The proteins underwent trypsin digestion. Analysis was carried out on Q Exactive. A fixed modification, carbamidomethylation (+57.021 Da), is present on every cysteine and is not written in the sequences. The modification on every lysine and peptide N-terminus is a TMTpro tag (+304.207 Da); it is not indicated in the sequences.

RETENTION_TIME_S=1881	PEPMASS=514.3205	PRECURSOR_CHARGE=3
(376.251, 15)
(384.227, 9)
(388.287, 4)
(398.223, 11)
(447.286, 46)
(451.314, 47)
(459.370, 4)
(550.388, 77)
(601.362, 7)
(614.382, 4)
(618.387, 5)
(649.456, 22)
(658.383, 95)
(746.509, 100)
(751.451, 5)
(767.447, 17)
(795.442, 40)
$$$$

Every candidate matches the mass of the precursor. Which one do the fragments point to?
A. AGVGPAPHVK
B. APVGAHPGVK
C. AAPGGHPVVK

Pick C, AAPGGHPVVK. Series b and y, matched ions: 3 for A, 3 for B and 10 for C.

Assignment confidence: 0.99
Fragment assignments:
376.25 → b1+
398.22 → b6++
447.29 → b2+
451.31 → y1+
550.39 → y2+
601.36 → b4+
649.46 → y3+
658.38 → b5+
746.51 → y4+
767.45 → a6+
795.44 → b6+